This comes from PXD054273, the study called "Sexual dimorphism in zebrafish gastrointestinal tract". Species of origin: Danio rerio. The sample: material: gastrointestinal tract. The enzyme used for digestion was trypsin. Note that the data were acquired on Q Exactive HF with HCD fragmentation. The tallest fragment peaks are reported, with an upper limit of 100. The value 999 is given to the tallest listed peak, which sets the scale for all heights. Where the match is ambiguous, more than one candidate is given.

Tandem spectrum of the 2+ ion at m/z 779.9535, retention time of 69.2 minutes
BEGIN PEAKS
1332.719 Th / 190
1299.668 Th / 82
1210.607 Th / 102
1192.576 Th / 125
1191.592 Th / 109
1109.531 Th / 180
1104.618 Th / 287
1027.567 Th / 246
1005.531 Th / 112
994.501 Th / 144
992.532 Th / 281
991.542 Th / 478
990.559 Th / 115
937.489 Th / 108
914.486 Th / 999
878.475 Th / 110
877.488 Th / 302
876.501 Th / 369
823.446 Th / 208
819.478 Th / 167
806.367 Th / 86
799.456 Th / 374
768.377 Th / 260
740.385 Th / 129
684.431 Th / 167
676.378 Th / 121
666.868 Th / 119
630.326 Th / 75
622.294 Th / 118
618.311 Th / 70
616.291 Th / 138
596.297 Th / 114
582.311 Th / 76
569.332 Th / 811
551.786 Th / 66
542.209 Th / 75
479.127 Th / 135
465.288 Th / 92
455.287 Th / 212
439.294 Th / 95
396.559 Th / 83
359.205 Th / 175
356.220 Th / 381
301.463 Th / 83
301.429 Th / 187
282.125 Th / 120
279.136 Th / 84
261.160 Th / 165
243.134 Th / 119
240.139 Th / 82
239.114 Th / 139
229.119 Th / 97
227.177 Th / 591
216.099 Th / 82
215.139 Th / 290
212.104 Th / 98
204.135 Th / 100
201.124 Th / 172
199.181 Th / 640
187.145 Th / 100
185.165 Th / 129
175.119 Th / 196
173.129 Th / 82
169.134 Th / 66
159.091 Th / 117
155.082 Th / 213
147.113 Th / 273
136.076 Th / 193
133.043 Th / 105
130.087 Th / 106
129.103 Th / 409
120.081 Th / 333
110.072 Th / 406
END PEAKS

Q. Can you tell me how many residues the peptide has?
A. Residues: 14.

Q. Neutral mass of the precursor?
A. M = (m/z − 1.00728) × 2 = 1557.892 Da.

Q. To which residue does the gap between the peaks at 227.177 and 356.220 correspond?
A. Taking the difference yields 129.043, in agreement with glutamate (E), residue mass 129.043.

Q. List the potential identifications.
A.
- LLEVIDGHIPLPSR [very high, 99%]

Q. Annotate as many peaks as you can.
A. immonium H 110.072 | y1+ 175.119 | a2+ 199.181 | b2+ 227.177 | b3+ 356.220 | y3+ 359.205 | b4+ 455.287 | y5+ 569.332 | y12++ 666.868 | y7+ 819.478 | y8+ 876.501 | b8+ 877.488 | b9+ 990.559 | y9+ 991.542 | y10+ 1104.618 | y12+ 1332.719